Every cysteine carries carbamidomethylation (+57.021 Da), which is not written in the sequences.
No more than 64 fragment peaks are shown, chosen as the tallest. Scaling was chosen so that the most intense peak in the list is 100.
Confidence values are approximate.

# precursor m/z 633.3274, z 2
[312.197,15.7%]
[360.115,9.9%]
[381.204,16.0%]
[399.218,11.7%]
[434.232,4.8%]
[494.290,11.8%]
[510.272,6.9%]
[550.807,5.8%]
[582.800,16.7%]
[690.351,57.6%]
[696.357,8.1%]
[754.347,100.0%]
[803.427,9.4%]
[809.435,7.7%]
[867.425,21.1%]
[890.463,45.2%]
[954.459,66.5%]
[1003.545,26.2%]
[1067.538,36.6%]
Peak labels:
754.347,y6
867.425,y7
954.459,y8
1067.538,y9
582.800,y10(2+)
312.197,b3
399.218,b4
803.427,y7-CH4SO
890.463,y8-CH4SO
1003.545,y9-CH4SO
494.290,b5-H2O
Top hit: TPLSLPM(ox)DTFK (very strong)
PTMs: oxidation on M7; Chemical formula: C57H92N12O18S; Theoretical neutral mass: 1264.6373 Da; Intensity explained: 76%; Backbone bonds with an ion: 5 of 10; Residues whose order the peaks leave open: P6-K11

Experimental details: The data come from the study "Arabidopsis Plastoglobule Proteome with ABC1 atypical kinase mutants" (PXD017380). Taxonomy: Arabidopsis thaliana. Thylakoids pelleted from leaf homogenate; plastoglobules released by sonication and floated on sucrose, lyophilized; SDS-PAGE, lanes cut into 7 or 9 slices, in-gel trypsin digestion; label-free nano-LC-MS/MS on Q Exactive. Recorded for this sample: strain: Col-0; time: 2.5 weeks growth; medium: soil, 16 hour photoperiod. The proteins had been digested by trypsin. Acquisition instrument: Q Exactive.